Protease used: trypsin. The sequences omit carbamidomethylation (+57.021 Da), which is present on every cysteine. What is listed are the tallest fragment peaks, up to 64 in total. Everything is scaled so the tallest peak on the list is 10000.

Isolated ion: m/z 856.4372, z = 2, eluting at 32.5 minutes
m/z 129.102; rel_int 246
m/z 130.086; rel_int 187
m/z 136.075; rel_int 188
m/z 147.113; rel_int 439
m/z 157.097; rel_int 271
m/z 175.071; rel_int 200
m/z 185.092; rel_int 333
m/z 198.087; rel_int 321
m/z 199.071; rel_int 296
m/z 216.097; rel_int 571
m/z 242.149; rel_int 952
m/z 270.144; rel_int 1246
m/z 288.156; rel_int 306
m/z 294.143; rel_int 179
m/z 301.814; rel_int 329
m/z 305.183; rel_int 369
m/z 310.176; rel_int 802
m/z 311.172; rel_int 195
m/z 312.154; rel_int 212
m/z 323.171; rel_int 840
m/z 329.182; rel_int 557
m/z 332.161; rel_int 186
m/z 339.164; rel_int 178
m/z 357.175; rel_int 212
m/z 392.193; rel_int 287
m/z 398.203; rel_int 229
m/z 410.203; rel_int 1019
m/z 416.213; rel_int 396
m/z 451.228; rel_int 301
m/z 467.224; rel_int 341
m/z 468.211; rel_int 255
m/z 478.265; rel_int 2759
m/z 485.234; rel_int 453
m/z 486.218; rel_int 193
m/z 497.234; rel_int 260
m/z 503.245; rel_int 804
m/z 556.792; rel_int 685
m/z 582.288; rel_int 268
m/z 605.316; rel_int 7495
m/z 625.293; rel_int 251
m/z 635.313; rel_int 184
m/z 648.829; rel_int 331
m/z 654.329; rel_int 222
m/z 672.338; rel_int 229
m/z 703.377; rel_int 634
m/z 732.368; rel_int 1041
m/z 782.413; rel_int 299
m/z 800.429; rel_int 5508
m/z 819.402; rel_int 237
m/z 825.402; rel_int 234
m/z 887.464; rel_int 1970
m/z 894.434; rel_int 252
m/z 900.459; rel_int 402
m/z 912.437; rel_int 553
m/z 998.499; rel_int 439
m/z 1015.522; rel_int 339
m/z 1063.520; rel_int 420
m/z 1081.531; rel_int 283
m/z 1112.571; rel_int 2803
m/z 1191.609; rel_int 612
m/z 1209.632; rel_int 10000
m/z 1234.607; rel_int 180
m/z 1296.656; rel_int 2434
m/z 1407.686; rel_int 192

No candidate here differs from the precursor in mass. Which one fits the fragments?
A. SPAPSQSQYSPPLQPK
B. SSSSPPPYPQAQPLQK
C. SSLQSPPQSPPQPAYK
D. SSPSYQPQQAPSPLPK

C, peptide SSLQSPPQSPPQPAYK.

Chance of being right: 99%
Peak identities: 147.11: y1 | 310.18: y2 | 478.27: y4 | 703.38: y6 | 800.43: y7 | 887.46: y8 | 1015.52: y9 | 1112.57: y10 | 556.79: y10^2+ | 1209.63: y11 | 605.32: y11^2+ | 1296.66: y12 | 648.83: y12^2+ | 175.07: b2 | 288.16: b3 | 416.21: b4 | 503.25: b5 | 825.40: b8 | 912.44: b9 | 1234.61: b12 | 129.10: y1-H2O | 130.09: y1-NH3 | 998.50: y9-NH3 | 1191.61: y11-H2O | 1407.69: y13-NH3 | 270.14: b3-H2O | 398.20: b4-H2O | 485.23: b5-H2O | 486.22: b5-NH3 | 582.29: b6-H2O | 894.43: b9-H2O | 157.10: SP-CO internal | 185.09: SP internal | 198.09: QS-H2O internal | 216.10: QS internal | 242.15: LQ internal | 311.17: SLQ-H2O internal | 323.17: PPQ internal | 329.18: SLQ internal | 332.16: PAY internal | 410.20: QSPP internal | 635.31: PQSPPQ internal | 136.08: immonium Y